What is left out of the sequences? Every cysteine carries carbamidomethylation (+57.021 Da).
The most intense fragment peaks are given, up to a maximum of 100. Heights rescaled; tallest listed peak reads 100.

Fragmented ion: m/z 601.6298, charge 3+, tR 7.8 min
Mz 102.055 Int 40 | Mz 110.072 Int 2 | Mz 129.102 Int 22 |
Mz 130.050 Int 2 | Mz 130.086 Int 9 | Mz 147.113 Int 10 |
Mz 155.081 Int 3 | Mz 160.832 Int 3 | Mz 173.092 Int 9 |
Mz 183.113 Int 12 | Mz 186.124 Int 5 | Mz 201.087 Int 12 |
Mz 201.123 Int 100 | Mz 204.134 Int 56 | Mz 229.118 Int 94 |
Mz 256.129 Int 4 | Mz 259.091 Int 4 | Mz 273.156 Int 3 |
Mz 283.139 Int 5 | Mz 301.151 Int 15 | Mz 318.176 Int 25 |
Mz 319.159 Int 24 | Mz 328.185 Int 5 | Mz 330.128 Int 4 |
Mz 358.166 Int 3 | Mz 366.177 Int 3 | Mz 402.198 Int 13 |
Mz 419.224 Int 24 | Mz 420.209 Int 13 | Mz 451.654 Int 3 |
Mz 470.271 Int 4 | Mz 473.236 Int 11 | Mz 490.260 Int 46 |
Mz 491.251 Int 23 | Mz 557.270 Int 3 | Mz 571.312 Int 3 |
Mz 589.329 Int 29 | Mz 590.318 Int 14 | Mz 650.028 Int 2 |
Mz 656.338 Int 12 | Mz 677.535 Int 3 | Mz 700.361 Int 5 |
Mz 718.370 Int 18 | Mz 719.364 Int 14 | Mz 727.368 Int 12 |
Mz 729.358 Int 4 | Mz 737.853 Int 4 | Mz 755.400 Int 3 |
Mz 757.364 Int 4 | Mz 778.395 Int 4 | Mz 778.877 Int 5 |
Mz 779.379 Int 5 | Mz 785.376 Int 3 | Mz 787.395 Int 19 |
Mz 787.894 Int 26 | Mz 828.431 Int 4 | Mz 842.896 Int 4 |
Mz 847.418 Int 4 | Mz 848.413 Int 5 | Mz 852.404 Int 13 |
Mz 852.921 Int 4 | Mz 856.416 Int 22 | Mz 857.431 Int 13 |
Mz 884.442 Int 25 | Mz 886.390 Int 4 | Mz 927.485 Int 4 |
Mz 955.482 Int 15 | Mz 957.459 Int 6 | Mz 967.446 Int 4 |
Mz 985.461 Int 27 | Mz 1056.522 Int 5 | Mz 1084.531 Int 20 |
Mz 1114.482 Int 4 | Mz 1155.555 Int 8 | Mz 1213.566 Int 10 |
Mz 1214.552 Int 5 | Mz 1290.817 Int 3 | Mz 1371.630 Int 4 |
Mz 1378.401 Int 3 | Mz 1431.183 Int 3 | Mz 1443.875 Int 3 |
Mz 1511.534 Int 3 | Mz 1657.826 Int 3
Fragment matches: 201.123 (a2); 229.118 (b2); 204.134 (y2); 490.260 (y5); 102.055 (imm(E)); 589.329 (y6); 787.894 (y15++ iso1); 884.442 (b8); 318.176 (y3); 419.224 (y4); 129.102 (y1-H2O); 1084.531 (b10); 787.395 (y15++); 718.370 (y7); 955.482 (b9); 301.151 (y3-NH3); 402.198 (y4-NH3); 201.087 (EA internal); 473.236 (y5-NH3); 1213.566 (b11); 147.113 (y1); 130.086 (y1-NH3); 173.092 (AT internal); 1056.522 (a10); 186.124 (y2-H2O); 779.379 (y15-NH3++ iso1); 328.185 (b3); 700.361 (y7-H2O); 778.877 (y15-NH3++); 847.418 (y8); 737.853 (y14++); 259.091 (EE internal); 330.128 (EAE internal); 927.485 (a9); 470.271 (VVRD internal); 755.400 (b7); 155.081 (AT-H2O internal)
Ranked matches:
  VEVVRDGEAEEVATNGK selected as M+1 - fairly high, 85%
Mods: none | Formula: C74H124N22O30 | Calculated monoisotopic mass: 1800.8854 Da | Bond coverage: 12 of 16 | Protein's organism: Homo sapiens

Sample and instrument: The sample analysed here came from Homo sapiens. Conditions of this sample: material: recombinant latency-associated peptide of TGF-beta1; treatment: PAD2 citrullination. Spectra were acquired by HCD fragmentation.